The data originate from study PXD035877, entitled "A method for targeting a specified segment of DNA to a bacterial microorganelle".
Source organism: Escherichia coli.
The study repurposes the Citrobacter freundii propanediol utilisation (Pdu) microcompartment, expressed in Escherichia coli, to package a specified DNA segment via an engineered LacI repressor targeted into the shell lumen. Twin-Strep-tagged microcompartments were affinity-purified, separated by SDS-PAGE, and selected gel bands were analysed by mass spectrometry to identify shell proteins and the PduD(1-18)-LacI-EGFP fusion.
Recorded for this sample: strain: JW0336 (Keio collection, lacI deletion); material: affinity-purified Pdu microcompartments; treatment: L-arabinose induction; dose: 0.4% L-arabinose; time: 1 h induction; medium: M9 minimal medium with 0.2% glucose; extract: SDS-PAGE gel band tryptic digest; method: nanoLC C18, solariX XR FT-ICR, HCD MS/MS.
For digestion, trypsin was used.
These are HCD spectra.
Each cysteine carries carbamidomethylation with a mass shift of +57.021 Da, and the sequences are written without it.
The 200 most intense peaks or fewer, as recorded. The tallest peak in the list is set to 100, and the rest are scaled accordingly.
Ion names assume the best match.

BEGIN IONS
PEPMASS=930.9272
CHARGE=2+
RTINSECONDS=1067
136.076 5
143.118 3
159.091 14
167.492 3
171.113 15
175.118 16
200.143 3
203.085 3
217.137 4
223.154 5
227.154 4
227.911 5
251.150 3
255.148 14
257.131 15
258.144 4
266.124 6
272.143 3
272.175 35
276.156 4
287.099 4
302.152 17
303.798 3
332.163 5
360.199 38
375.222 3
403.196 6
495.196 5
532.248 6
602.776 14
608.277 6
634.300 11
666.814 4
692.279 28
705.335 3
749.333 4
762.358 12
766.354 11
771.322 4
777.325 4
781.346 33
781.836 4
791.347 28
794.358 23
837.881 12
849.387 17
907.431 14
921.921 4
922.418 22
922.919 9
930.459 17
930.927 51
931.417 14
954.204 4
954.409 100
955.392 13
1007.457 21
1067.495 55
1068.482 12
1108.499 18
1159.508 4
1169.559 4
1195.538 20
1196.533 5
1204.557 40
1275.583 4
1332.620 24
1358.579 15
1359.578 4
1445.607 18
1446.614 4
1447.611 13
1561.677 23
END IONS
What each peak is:
y8: 954.409
y9: 1067.495
prec++: 930.927
y10: 1204.557
y3: 360.199
a2: 272.175
y14++: 781.346
y6: 692.279
y7: 791.347
y12: 1332.620
y14: 1561.677
b7: 794.358
prec-NH3++: 922.418
y1: 175.118
immonium W: 159.091
y10++: 602.776
b8: 907.431
y13: 1447.611
y15++: 837.881
prec-NH3++ 13C: 922.919
y5: 532.248
int. GAH: 266.124
immonium Y: 136.076
int. HI-CO: 223.154
y11: 1275.583
b7-NH3: 777.325
y12++: 666.814
int. NDG: 287.099
b10: 1169.559
prec-H2O++: 921.921
int. HI: 251.150
Candidates, best first:
* WINDGAHIYVCGDANR | firm, 99%
Mods: only the fixed ones; Mass error: +1.4 ppm; Matched intensity: 64%; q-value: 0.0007; Protein match: Sulfite reductase [NADPH] flavoprotein alpha-component (cysJ, Q8X7U1); Protein positions: 542-557; Taxon: Escherichia coli; Measured neutral mass: 1859.840 Da; Order not fixed by the main ion series: G12-D13, A14-N15